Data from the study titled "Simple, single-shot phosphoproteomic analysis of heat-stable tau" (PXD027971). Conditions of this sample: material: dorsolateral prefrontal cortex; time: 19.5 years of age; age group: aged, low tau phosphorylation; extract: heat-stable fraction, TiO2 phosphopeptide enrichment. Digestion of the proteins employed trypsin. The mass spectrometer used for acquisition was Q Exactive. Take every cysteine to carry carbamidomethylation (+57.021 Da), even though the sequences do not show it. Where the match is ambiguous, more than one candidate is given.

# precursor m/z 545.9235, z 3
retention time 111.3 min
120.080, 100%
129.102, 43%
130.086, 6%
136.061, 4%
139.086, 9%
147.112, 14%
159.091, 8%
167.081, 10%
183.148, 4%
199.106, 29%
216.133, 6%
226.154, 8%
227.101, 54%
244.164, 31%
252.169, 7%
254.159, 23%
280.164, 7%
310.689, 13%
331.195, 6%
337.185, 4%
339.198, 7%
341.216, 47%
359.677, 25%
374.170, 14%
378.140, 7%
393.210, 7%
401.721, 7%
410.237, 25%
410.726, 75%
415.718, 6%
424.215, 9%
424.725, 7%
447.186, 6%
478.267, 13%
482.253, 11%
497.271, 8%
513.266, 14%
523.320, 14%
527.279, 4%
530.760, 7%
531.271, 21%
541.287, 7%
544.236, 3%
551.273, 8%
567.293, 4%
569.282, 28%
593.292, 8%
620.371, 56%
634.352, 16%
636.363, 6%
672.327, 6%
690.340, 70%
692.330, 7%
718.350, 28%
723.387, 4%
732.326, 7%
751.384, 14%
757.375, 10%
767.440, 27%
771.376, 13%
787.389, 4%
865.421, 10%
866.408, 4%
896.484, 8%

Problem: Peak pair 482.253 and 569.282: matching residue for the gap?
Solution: The distance between the peaks is 87.029, which fits the residue mass of serine (S), 87.032.

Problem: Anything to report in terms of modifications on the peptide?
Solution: Yes, it has phosphorylation on S7.

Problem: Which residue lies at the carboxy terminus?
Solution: It is lysine (K).

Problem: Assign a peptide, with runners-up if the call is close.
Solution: PRPMSIS(ph)PPDFSPK, 0.98

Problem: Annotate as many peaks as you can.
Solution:
y1	147.112
y2	244.164
y3	331.195
y4	478.267
y5	593.292
y6	690.340
y7	787.389
b2	254.159
b4	482.253
b5	569.282
y1-H2O	129.102
y1-NH3	130.086
y2-H2O	226.154
y6-H2O	672.327
b5-H2O	551.273
b7-H3PO4	751.384
b8-H3PO4++	424.725
b10-H3PO4++	530.760
a5	541.287
parent-H3PO4+++	513.266
int(IS(ph)P)	378.140
int(PDFS)	447.186
int(PPDFS)	544.236
F immonium	120.080

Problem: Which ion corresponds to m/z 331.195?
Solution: m/z 331.195 is assigned as y3, that is, the last 3 residues (SPK), charge 1+.